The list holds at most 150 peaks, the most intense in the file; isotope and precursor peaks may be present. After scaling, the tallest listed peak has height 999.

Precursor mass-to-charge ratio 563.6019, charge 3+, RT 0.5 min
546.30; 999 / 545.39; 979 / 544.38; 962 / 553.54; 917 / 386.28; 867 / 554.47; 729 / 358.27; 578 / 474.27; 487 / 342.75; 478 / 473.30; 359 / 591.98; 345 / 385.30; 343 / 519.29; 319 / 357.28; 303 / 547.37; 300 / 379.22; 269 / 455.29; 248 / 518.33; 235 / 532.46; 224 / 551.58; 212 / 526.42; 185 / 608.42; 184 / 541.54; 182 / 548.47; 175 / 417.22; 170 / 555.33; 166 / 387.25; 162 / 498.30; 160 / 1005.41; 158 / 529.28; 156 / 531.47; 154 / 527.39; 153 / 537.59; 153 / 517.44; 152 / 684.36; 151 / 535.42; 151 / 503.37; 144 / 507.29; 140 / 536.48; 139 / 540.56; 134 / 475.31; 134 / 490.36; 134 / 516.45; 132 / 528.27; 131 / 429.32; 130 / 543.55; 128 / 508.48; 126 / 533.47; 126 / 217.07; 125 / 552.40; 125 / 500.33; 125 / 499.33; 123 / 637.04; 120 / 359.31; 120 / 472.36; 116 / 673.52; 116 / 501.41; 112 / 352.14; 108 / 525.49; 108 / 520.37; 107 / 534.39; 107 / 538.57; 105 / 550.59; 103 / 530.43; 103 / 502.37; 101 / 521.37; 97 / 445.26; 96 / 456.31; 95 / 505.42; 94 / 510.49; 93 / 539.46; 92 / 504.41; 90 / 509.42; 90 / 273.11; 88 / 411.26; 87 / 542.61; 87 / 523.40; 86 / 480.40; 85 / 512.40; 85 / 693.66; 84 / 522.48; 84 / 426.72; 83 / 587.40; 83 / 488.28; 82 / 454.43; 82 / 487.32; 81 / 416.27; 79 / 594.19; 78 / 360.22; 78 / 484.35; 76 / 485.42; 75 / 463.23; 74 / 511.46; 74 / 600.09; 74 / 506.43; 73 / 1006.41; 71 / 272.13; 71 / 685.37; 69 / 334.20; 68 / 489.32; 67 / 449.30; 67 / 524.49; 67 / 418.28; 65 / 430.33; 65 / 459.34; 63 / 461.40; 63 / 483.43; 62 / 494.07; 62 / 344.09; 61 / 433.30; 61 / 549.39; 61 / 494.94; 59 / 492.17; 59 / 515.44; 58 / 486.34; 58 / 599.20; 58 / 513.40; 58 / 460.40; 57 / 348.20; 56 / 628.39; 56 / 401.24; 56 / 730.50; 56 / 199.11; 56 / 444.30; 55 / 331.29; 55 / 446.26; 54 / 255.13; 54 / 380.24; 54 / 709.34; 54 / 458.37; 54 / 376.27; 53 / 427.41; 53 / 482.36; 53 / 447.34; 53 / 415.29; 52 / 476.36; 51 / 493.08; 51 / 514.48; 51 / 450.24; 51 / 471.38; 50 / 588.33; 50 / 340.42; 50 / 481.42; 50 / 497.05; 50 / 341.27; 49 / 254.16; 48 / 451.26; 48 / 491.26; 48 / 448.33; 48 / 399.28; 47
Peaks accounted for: 474.27 y6, 342.75 y8^2+, 591.98 y13^2+, 608.42 b12^2+, 417.22 y5, 1005.41 b10, 684.36 y8, 503.37 b10^2+, 507.29 b5, 475.31 y6 isotope, 637.04 b13^2+, 673.52 y14^2+, 426.72 y10^2+, 587.40 y7, 594.19 b6, 1006.41 b10 isotope, 685.37 y8 isotope, 418.28 y5 isotope, 344.09 b4, 709.34 b7
Sequence: GGDNYSDKPAPLGGGGAR (99%)
PTMs: none; Theoretical neutral mass: 1687.7914 Da; Precursor error: -4.5 ppm; Cleavages seen: 9 of 17; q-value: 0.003; Precursor neutral mass: 1687.784 Da

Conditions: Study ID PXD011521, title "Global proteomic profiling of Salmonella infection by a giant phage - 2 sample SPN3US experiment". The proteins were cleaved with trypsin. Tandem mass spectra were obtained on LTQ Orbitrap Velos. Expect fragment mass errors of up to 0.5 m/z.